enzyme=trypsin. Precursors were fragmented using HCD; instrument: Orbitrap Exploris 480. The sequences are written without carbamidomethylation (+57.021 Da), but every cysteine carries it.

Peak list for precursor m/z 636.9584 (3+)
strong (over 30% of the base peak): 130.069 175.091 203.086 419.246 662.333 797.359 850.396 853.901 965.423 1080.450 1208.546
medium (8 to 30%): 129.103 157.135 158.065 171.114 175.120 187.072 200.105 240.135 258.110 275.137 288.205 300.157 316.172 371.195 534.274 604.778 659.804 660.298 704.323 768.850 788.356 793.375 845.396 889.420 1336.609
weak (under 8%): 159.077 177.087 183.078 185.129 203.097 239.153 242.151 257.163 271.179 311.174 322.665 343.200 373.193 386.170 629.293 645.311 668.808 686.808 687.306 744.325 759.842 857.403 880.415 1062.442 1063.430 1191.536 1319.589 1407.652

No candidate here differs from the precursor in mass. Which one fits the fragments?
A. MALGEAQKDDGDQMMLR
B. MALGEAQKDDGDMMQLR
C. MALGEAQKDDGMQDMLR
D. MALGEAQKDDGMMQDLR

Option C, MALGEAQKDDGMQDMLR.

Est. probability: 0.99
Peaks accounted for: a2 = 175.091, b2 = 203.086, y9 = 1080.450, y14^2+ = 797.359, y10 = 1208.546, y7 = 850.396, y3 = 419.246, y8 = 965.423, y15^2+ = 853.901, y5 = 662.333, y1 = 175.120, y10^2+ = 604.778, y16^2+ = 889.420, y4 = 534.274, internal GE = 187.072, y12^2+ = 704.323, internal GEA = 258.110, y11-NH3^2+ = 660.298, internal LG = 171.114, internal LGE = 300.157, internal AL-CO = 157.135, y14-H2O^2+ = 788.356, internal AQ = 200.105, y2 = 288.205, internal ALGE = 371.195, y11 = 1336.609, y13^2+ = 768.850, y6 = 793.375, y11-H2O^2+ = 659.804, b3 = 316.172, y13-H2O^2+ = 759.842, internal GEAQ = 386.170, y5-NH3 = 645.311, internal QK = 257.163, internal AL = 185.129, y9-NH3 = 1063.430, internal ALG = 242.151, y12 = 1407.652, y11-NH3 = 1319.589, y11^2+ = 668.808, y5-H2O^2+ = 322.665, b4 = 373.193, y16-H2O^2+ = 880.415, internal GE-CO = 159.077, y2-NH3 = 271.179, y9-H2O = 1062.442